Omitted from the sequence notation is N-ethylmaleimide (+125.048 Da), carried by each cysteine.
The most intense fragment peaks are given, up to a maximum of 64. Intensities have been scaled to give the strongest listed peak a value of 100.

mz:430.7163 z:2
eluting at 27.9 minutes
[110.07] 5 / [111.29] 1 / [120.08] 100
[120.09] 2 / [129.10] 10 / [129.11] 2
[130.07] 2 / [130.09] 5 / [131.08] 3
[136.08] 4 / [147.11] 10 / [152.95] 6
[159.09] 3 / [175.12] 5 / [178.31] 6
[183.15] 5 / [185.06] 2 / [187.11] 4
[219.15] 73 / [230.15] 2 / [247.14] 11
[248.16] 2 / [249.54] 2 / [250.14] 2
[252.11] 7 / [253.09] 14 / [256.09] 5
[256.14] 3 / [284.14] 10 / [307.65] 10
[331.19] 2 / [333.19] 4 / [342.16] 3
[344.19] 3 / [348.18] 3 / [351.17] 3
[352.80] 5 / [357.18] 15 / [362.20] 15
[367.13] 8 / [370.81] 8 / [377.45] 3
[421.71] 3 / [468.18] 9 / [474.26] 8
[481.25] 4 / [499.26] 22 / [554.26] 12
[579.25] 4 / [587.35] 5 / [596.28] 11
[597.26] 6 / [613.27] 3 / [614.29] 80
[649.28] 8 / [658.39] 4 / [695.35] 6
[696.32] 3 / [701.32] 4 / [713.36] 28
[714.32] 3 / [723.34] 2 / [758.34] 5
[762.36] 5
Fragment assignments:
| m/z | ion |
|---|---|
| 120.08 | immonium F |
| 614.29 | y5 |
| 219.15 | a2 |
| 713.36 | y6 |
| 499.26 | y4 |
| 357.18 | y6²⁺ |
| 362.20 | y3 |
| 253.09 | int DH |
| 596.28 | y5-H2O |
| 247.14 | b2 |
| 147.11 | y1 |
| 129.10 | y1-H2O |
| 307.65 | y5²⁺ |
| 468.18 | int DHNT |
| 367.13 | int DHN |
| 252.11 | int HN |
| 695.35 | y6-H2O |
| 597.26 | y5-NH3 |
| 110.07 | immonium H |
| 130.09 | y1-NH3 |
| 481.25 | y4-H2O |
| 714.32 | b6 |
| 344.19 | y3-H2O |
| 348.18 | y6-H2O²⁺ |
| 613.27 | b5 |
| 421.71 | parent-H2O²⁺ |
| 230.15 | y2-H2O |
| 248.16 | y2 |
| 250.14 | y4²⁺ |
Sequences that fit:
  FVDHNTK	99%
Monoisotopic mass: 859.4188 Da
Explained intensity: 75%
Precursor neutral mass: 859.418 Da
Termini: one end was not made by the enzyme

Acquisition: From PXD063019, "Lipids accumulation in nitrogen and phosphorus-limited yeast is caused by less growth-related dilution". Species in the dataset: Yarrowia lipolytica and Rhodotorula toruloides. Recorded for this sample: strain: IFO0880; material: cells; method: label-free data-dependent acquisition, Orbitrap Fusion Lumos. Digestion was done with trypsin. Fragmentation type: HCD.